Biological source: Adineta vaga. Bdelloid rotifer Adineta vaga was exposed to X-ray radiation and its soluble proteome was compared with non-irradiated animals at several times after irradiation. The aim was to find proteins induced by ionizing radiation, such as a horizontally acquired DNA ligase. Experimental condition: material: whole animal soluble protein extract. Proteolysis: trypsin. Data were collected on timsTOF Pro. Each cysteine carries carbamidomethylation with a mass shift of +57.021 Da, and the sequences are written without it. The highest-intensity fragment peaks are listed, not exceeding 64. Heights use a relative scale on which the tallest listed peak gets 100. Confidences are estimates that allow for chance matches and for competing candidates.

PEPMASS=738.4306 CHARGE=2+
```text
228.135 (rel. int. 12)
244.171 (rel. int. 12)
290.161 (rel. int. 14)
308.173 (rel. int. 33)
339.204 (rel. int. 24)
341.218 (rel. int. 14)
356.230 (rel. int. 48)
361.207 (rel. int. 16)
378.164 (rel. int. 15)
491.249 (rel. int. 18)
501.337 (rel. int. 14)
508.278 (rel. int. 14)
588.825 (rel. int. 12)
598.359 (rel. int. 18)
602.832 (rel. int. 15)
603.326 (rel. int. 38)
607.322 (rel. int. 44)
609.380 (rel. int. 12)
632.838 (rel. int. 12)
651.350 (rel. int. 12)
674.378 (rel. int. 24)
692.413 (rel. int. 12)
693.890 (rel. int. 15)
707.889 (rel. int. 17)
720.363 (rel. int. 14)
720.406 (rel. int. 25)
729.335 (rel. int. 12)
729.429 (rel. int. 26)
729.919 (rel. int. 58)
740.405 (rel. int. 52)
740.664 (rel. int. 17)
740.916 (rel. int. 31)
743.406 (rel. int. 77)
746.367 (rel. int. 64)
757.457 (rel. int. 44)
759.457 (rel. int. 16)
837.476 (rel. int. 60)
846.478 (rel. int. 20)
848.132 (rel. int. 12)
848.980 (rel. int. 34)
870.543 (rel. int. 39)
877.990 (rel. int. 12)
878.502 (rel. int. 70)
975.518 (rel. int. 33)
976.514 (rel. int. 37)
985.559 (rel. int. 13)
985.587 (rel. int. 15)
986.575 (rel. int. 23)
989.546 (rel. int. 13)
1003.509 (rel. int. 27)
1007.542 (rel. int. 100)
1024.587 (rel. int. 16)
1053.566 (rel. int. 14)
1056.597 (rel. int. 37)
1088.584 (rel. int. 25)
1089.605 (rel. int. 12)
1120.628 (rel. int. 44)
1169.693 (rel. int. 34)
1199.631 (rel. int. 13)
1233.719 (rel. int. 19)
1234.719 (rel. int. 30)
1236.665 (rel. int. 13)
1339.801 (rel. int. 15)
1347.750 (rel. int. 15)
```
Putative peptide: not identified